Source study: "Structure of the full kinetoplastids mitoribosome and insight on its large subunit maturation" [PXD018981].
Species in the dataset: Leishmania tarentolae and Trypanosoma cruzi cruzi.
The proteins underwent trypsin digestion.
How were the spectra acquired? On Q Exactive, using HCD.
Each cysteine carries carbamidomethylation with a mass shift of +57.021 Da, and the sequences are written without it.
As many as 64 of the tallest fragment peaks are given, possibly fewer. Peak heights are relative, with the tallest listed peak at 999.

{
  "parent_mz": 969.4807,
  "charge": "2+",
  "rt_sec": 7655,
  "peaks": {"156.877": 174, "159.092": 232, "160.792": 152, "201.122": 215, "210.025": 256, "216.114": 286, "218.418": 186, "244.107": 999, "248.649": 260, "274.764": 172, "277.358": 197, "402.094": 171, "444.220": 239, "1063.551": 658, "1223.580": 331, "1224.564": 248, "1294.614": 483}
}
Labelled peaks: 1063.551: y9 | 1223.580: y10 | 1294.614: y11 | 244.107: b2 | 444.220: b4 | 216.114: a2 | 201.122: VT internal | 159.092: imm(W)
Rank 1: GWVTSLACPQQAESYIK (0.90)
Chemical formula: C86H132N22O27S
Calculated monoisotopic mass: 1936.9353 Da
Precursor error: +6.0 ppm
Matched intensity: 65%
Order not fixed by the main ion series: G1-W2, V3-T4, S5-L6, P9-K17